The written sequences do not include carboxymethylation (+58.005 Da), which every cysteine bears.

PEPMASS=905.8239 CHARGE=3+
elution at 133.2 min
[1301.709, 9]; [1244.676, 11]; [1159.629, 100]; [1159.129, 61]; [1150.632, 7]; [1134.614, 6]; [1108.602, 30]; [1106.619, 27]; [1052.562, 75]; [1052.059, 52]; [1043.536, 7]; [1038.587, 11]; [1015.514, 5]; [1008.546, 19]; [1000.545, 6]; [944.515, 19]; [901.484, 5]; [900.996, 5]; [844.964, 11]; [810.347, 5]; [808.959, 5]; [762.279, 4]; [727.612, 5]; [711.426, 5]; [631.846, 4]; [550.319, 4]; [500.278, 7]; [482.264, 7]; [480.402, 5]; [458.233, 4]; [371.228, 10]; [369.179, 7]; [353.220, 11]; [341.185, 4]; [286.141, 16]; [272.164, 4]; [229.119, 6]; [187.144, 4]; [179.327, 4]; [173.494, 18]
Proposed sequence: IDGITLSQSLAIIEYLEETRPTPR, probability 0.90
Molecular formula: C120H199N31O40
Theoretical neutral mass: 2714.4491 Da
Precursor mass error: +0.3 ppm
Backbone bonds with an ion: 8 of 23
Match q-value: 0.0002
Measured neutral mass: 2714.450 Da
Peaks accounted for: b2 229.119, int. GIT 272.164, b3 286.141, b5-H2O 482.264, b5 500.278, y15(2+) 900.996, y16(2+) 944.515, y17(2+) 1008.546, y18(2+) 1052.059, y18(2+)+i 1052.562, y19(2+) 1108.602, y20(2+) 1159.129, y20(2+)+i 1159.629

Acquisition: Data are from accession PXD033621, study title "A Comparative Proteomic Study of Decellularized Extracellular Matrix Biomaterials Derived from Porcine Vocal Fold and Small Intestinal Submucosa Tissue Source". The material is from Sus scrofa. Vocal fold dECM made by NaCl lysis, nuclease and isopropanol washes, then cryomilling. Lysates run as a single stacking gel band, reduced with DTT, alkylated with iodoacetic acid, trypsin digested. Nano-LC C18 3 h gradient, Orbitrap Fusion, HCD top speed. Protease for the digest: trypsin. What were the spectra measured on? Orbitrap Fusion.